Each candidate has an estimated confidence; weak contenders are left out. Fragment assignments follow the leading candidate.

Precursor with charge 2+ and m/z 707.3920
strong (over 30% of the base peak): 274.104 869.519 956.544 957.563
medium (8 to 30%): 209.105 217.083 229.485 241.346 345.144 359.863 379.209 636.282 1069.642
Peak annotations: 869.519 y9 | 956.544 y10 | 1069.642 y11 | 217.083 b2 | 274.104 b3 | 345.144 b4
Rank 1: SEGALSPGGVASLLR 0.90
PTMs: none
Precursor error: +5.0 ppm
Share of listed intensity explained: 65%
Bonds covered: 5 of 14
Precursor neutral mass: 1412.769 Da
Cleavage: one end was not made by the enzyme
Stretches of unproven order: S1-E2, P7-R15

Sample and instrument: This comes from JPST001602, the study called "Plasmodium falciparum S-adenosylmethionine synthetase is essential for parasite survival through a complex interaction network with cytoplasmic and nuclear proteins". Conditions of this sample: organism: Plasmodium falciparum; strain: NF54; extract: streptavidin pull-down of biotinylated proteins; method: nanoLC-MS/MS Orbitrap Exploris 480 DDA positive mode. Proteins were subjected to digestion with trypsin. Dissociation method: HCD.